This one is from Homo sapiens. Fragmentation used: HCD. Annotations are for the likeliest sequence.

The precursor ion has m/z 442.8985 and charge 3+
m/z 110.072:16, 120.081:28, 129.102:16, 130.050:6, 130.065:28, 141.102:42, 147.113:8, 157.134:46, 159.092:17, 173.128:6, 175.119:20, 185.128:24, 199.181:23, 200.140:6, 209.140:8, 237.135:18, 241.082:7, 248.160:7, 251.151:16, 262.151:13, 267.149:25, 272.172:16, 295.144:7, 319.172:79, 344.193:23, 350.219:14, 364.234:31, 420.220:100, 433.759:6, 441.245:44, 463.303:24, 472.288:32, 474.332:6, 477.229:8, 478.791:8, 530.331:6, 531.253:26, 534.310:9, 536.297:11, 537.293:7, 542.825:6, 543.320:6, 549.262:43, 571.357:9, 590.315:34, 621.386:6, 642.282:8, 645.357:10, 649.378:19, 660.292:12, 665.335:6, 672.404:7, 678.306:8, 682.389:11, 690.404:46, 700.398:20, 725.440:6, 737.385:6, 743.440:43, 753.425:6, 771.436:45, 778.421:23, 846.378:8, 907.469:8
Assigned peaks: 175.119 (y(1)), 262.151 (y(2)), 319.172 (y(3)), 420.220 (y(4)), 549.262 (y(5)), 678.306 (y(6)), 364.234 (b(3)), 463.303 (b(4)), 649.378 (b(5)), 778.421 (b(6)), 907.469 (b(7)), 531.253 (y(5)-18), 660.292 (y(6)-18), 846.378 (y(7)-18), 199.181 (a(2)), 621.386 (a(5)), 350.219 (internal IHV), 536.297 (internal IHVW), 110.072 (imm H), 159.092 (imm W)
Peptide call: IIHVWEETGSR
Confidence: almost certain, 99%
Modifications: none; Formula: C59H91N17O18; Calculated monoisotopic mass: 1325.6728 Da; Mass error: +0.7 ppm; Bonds covered: 8 of 10; Taxon: Homo sapiens; Observed mass: 1325.674 Da